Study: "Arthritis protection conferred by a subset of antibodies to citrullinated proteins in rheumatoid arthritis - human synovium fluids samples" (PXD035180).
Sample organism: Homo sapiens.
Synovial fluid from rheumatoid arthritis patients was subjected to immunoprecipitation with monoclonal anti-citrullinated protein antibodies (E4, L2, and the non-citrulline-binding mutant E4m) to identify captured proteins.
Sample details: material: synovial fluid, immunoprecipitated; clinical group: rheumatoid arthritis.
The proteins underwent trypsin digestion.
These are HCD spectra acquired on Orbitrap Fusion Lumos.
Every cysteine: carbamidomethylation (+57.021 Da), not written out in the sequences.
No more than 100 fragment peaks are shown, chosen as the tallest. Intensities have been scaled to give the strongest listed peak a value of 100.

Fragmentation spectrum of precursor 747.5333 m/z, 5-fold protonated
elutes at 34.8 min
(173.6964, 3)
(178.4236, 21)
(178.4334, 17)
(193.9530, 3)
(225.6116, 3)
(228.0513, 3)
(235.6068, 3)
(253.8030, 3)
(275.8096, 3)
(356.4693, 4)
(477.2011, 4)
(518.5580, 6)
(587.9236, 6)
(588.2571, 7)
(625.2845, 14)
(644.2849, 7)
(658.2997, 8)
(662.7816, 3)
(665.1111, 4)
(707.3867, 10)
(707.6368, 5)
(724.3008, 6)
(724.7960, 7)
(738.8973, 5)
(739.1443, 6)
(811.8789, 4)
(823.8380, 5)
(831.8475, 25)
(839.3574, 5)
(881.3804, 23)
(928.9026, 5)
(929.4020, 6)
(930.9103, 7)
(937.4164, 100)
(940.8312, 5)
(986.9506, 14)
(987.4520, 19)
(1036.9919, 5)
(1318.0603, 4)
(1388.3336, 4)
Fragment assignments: 839.36 (y14++), 937.42 (y16++), 625.28 (y16+++), 986.95 (y17++), 658.30 (y17+++), 644.28 (b11++), 724.30 (b12++), 831.85 (b14++), 881.38 (b15++), 587.92 (b15+++), 930.91 (b16++), 928.90 (y16-NH3++), 588.26 (b15+++ iso1), 724.80 (b12++ iso1), 929.40 (y16-NH3++ iso1), 987.45 (y17++ iso1)
Best match: CVCKHPYTGPSCSQVVPVCRPNPCQNGATCSR, 0.60